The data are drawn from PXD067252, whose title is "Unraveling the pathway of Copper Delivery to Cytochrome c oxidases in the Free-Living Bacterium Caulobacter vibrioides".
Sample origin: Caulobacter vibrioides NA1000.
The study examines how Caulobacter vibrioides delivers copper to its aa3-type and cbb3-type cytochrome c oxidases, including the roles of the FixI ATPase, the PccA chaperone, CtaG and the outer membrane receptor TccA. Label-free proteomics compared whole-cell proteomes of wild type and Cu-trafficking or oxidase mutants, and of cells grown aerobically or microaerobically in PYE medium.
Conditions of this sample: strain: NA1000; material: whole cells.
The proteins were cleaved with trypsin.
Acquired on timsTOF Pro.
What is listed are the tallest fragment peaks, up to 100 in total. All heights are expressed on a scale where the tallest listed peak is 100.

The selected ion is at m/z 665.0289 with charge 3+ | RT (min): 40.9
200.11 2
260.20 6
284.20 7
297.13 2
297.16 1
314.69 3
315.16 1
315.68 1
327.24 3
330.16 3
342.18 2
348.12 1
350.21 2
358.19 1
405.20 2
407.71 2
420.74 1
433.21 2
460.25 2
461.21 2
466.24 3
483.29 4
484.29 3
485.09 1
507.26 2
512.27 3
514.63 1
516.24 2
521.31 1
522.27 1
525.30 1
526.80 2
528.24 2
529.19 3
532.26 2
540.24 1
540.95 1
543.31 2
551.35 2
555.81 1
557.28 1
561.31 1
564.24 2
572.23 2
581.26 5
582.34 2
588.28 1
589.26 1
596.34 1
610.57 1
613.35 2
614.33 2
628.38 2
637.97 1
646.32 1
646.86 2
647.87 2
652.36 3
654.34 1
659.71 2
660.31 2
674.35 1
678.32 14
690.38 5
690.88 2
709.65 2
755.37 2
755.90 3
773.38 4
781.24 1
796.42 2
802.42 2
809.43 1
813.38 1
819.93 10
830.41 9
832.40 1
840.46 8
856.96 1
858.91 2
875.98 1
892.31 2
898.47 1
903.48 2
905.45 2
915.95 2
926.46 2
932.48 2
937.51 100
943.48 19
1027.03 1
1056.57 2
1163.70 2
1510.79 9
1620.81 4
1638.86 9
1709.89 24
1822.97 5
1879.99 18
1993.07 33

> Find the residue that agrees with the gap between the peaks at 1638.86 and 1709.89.
The two peaks differ by 71.03; this matches alanine (A), residue mass 71.04.

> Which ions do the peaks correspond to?
260.20 is y2 +LK, 628.38 is y5 +RPD, 314.69 is y5(2+), 840.46 is y7 +PD, 937.51 is y8 +P, 1163.70 is y10 +LI, 582.34 is y10(2+), 646.86 is y11(2+) +E, 690.38 is y12(2+) +S, 1510.79 is y13 +M, 755.90 is y13(2+), 1638.86 is y14 +Q, 819.93 is y14(2+), 1709.89 is y15 +A, 1822.97 is y16 +L, 1879.99 is y17 +G, 284.20 is b3 +LGL, 483.29 is b5 +AQ, 614.33 is b6 +M, 830.41 is b8 +SE, 943.48 is b9 +L, 1056.57 is b10 +I, 358.19 is y3-NH3, 460.25 is y8-H2O(2+), 1620.81 is y14-H2O, 903.48 is y16-NH3(2+), 813.38 is b8-NH3, 926.46 is b9-NH3, 1993.07 is prec, 330.16 is internal SEL, 348.12 is internal MSE, 466.24 is internal PPDR, 581.26 is internal PDRPD, 678.32 is internal PPDRPD

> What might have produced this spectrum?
{"LGLAQMSELIPPDRPDLK": "99%"}